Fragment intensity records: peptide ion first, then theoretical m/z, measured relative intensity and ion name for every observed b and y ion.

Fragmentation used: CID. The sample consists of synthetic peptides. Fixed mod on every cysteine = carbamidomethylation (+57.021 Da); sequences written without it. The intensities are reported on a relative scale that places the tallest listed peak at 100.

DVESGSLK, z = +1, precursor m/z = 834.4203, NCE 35
260.20 5 y2+
344.15 5 b3+
347.23 11 y3+
404.25 15 y4+
431.18 5 b4+
488.20 6 b5+
491.28 100 y5+
575.23 27 b6+
620.33 35 y6+
688.31 13 b7+
719.39 69 y7+

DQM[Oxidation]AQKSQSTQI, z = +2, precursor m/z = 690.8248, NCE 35
244.09 5 b2+
260.16 7 y2+
361.21 6 y3+
391.13 12 b3+
403.18 2 b7++
448.24 11 y4+
462.17 7 b4+
495.76 5 y9++
510.72 7 b9++
561.25 20 b10++
569.28 12 y10++
576.30 14 y5+
590.22 22 b5+
625.28 100 b11++
633.31 25 y11++
663.33 19 y6+
718.32 10 b6+
791.43 13 y7+
805.35 12 b7+
919.48 2 y8+
933.41 42 b8+
990.52 10 y9+
1020.44 24 b9+
1121.49 24 b10+
1137.56 11 y10+

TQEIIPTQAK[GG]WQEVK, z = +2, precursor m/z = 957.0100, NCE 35
359.16 6 b3+
472.24 14 b4+
503.28 1 y4+
585.32 10 b5+
664.85 8 y10++
689.36 4 y5+
721.39 4 y11++
777.94 2 y12++
842.46 5 y13++
883.96 1 b14++
911.48 2 b8+
931.50 4 y6+
982.52 1 b9+
1002.54 5 y7+
1130.60 2 y8+
1224.66 2 b10+
1231.64 2 y9+
1328.70 100 y10+
1410.74 1 b11+
1441.78 12 y11+
1554.86 2 y12+
1683.91 1 y13+

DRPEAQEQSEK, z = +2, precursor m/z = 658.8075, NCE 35
272.14 6 b2+
363.19 2 y3+
474.72 2 y8++
491.25 3 y4+
498.23 3 b4+
523.24 4 y9++
569.27 2 b5+
585.75 3 b10++
601.29 100 y10++
620.29 2 y5+
697.33 3 b6+
819.38 3 y7+
826.37 7 b7+
954.43 6 b8+
1041.46 3 b9+
1045.48 12 y9+
1170.50 9 b10+

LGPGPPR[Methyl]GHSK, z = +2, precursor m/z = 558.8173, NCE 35
234.14 3 y2+
268.17 2 b3+
325.19 5 b4+
396.73 7 y7++
422.24 2 b5+
425.24 2 y8++
428.23 5 y4+
442.25 3 b9++
473.76 100 y9++
485.76 16 b10++
502.28 36 y10++
519.29 3 b6+
598.34 1 y5+
689.41 4 b7+
695.39 4 y6+
746.43 2 b8+
792.45 18 y7+
849.47 6 y8+
883.49 7 b9+
946.52 1 y9+
970.52 2 b10+

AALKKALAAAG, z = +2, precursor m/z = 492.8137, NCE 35
143.08 12 b2+
147.08 9 y2+
218.11 10 y3+
256.17 21 b3+
289.15 7 y4+
292.20 2 b6++
348.74 43 b7++
365.23 3 y8++
384.26 79 b4+
402.23 18 y5+
419.78 65 b9++
421.78 76 y9++
455.30 85 b10++
457.30 27 y10++
473.27 6 y6+
512.36 16 b5+
583.39 77 b6+
601.37 37 y7+
696.48 92 b7+
729.46 31 y8+
767.51 100 b8+
838.55 28 b9+
842.55 13 y9+

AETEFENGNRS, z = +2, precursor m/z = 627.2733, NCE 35
201.09 8 b2+
262.15 3 y2+
302.13 5 b3+
376.19 4 y3+
412.19 1 y7++
431.18 10 b4+
433.22 18 y4+
527.23 52 y9++
547.26 36 y5+
574.75 100 b10++
578.25 13 b5+
591.75 9 y10++
676.30 35 y6+
707.29 13 b6+
821.33 6 b7+
823.37 36 y7+
878.35 5 b8+
952.41 4 y8+
992.40 4 b9+
1053.46 18 y9+

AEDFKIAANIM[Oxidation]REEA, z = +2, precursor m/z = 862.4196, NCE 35
316.11 13 b3+
439.71 6 y7++
463.18 10 b4+
480.74 3 b9++
504.24 13 y4+
591.28 10 b5+
610.80 6 b11++
631.33 10 y11++
651.28 16 y5+
688.85 10 b12++
704.36 74 b6+
704.87 42 y12++
753.37 23 b13++
762.38 26 y13++
764.36 19 y6+
775.40 19 b7+
817.90 100 b14++
826.90 26 y14++
846.44 23 b8+
878.40 13 y7+
949.44 26 y8+
960.48 6 b9+
1020.48 77 y9+
1073.56 6 b10+
1133.56 45 y10+
1220.60 6 b11+
1261.66 3 y11+

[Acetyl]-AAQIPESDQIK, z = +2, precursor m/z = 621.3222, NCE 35
185.09 2 b2+
313.15 25 b3+
426.23 35 b4+
465.25 1 y8++
503.28 2 y4+
529.28 5 y9++
564.80 15 y10++
590.31 3 y5+
719.36 1 y6+
739.36 2 b7+
816.41 100 y7+
929.49 9 y8+
1095.53 6 b10+